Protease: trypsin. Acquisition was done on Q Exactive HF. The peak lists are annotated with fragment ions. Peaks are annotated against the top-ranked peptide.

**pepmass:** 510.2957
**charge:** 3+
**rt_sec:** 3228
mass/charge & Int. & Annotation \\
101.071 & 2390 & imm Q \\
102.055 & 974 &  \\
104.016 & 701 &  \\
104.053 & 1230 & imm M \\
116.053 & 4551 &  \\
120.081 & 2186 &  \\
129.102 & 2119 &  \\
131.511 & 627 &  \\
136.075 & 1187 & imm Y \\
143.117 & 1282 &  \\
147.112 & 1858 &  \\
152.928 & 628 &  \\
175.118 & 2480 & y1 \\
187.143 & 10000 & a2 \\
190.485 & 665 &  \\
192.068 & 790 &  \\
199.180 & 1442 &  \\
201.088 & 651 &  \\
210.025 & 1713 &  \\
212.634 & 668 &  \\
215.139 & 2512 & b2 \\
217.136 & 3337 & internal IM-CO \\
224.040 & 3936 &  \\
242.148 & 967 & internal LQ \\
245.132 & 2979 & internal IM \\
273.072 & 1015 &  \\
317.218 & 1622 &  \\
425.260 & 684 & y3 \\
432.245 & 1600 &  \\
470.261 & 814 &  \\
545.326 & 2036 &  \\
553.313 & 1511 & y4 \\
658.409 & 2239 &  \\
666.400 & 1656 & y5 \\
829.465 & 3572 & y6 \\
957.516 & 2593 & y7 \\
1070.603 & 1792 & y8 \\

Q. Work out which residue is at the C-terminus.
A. Arginine (R).

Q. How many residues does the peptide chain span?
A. Length: 12 residues.

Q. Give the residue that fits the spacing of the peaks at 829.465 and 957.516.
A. Between the peaks lies a gap of 128.051, matching glutamine (Q), for which the residue mass is 128.059.

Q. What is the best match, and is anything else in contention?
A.
* TIMLLQYLQIHR (high)

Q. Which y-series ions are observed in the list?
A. y1, y3, y4, y5, y6, y7 and y8.

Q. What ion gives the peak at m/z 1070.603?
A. The ion observed at m/z 1070.603 is y8. It represents the last 8 residues (LQYLQIHR), charge 1+.

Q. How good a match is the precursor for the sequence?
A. Compared with the calculated m/z (510.2938), the error amounts to +3.7 ppm.